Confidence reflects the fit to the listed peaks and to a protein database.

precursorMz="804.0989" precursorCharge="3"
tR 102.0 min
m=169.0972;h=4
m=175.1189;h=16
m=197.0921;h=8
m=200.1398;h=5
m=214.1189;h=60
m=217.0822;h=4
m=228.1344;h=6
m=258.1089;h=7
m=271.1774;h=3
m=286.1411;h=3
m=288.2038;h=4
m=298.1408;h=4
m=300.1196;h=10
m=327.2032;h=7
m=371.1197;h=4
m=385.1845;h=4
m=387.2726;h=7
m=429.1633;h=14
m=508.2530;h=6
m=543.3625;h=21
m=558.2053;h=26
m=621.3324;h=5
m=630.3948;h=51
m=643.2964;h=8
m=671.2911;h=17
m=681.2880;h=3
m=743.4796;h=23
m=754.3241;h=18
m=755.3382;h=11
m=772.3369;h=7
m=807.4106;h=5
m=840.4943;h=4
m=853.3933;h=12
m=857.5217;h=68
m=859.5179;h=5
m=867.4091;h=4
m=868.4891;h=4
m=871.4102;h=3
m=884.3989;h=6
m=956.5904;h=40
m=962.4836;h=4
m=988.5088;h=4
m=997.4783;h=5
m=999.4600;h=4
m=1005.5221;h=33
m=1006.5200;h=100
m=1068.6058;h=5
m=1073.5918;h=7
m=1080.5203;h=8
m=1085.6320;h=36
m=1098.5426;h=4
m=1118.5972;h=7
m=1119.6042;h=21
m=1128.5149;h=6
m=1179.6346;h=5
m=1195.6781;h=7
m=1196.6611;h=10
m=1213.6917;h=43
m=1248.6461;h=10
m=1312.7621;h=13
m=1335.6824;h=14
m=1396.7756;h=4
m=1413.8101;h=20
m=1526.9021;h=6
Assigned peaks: 175.1189 y1+, 288.2038 y2+, 387.2726 y3+, 543.3625 y5+, 630.3948 y6+, 743.4796 y7+, 857.5217 y8+, 956.5904 y9+, 1085.6320 y10+, 1213.6917 y11+, 1312.7621 y12+, 1413.8101 y13+, 1526.9021 y14+, 214.1189 b2+, 327.2032 b3+, 884.3989 b8+, 997.4783 b9+, 1098.5426 b10+, 271.1774 y2-NH3+, 840.4943 y8-NH3+, 1068.6058 y10-NH3+, 1195.6781 y11-H2O+, 1196.6611 y11-NH3+, 1396.7756 y13-NH3+, 197.0921 b2-NH3+, 1080.5203 b10-H2O+, 200.1398 int. NI-CO, 228.1344 int. NI, 258.1089 int. QE, 300.1196 int. PSD, 429.1633 int. PSDE, 558.2053 int. PSDEE, 671.2911 int. PSDEEL
Peptide candidates:
* VNIPSDEELTVQEVNLSGVVLR: 99%
Modifications: none | Theoretical neutral mass: 2409.2751 Da | Error: -0.1 ppm | Intensity explained: 63% | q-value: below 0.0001 | Protein: NADH dehydrogenase [ubiquinone] 1 alpha subcomplex subunit 8 (g.12718, A0A1B6FYM2) | Residues: 7-28 | Stretches of unproven order: V1-N2, P4-E8, G18-V19
Likely co-fragmented peptide: GDVSELPTWIAFDR/2 at m/z 803.40, with 508.2530 y4+, 621.3324 y5+, 807.4106 y6+, 1005.5221 y8+, 1118.5972 y9+

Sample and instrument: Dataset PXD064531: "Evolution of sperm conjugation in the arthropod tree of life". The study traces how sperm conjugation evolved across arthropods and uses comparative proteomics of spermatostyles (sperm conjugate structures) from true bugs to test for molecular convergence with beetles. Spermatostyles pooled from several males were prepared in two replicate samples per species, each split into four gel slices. Conditions of this sample: organism: Cuerna striata; material: spermatostyles (pooled from several males); extract: SDS-PAGE gel slice, in-gel tryptic digest; fraction: gel slice 2. The sample was digested using trypsin. Instrument = Orbitrap Fusion Lumos.